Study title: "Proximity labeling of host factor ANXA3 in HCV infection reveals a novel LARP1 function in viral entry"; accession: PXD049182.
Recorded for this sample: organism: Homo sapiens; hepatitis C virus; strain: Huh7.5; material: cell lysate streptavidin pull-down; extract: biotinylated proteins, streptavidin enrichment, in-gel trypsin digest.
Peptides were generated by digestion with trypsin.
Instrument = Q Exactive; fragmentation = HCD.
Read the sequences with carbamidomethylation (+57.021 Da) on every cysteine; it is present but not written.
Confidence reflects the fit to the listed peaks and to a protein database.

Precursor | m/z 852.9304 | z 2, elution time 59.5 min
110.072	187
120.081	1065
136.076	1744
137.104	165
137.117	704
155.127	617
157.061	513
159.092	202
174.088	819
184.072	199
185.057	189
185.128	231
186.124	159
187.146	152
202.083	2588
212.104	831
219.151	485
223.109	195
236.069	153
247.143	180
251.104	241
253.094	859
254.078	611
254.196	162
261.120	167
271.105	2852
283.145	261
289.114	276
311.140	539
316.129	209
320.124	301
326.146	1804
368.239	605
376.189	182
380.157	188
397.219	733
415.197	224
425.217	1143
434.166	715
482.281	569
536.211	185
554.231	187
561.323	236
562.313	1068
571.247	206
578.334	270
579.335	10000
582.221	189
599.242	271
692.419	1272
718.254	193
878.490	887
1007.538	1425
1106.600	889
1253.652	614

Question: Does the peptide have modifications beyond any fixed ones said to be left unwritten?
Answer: Yes. Modification(s): a heavy SILAC label on K14.

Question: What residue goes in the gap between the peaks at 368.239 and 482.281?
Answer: It works out to 114.042, which fits asparagine (N) (residue mass 114.043).

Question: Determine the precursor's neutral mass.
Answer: It comes to 1703.846 Da, via (m/z − 1.00728) × 2.

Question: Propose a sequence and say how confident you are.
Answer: NSSYFVEWIPNNVK(+8.01)
Chance of being right: 0.99

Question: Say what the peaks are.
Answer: 155.13 is y1; 254.20 is y2; 368.24 is y3; 482.28 is y4; 579.34 is y5; 692.42 is y6; 878.49 is y7; 1007.54 is y8; 1106.60 is y9; 202.08 is b2; 289.11 is b3; 599.24 is b5; 137.12 is y1-18; 562.31 is y5-17; 184.07 is b2-18; 185.06 is b2-17; 271.11 is b3-18; 434.17 is b4-18; 582.22 is b5-17; 174.09 is a2; 261.12 is a3; 571.25 is a5; 212.10 is internal PN; 219.15 is internal FV-28; 223.11 is internal SY-28; 247.14 is internal FV; 251.10 is internal SY; 283.15 is internal YF-28; 311.14 is internal YF; 316.13 is internal EW; 326.15 is internal PNN; 376.19 is internal FVE; 415.20 is internal VEW; 425.22 is internal PNNV; 120.08 is F immonium; 136.08 is Y immonium; 159.09 is W immonium

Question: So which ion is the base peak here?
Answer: m/z 579.335 is due to y5, that is, the last 5 residues (PNNVK), charge 1+.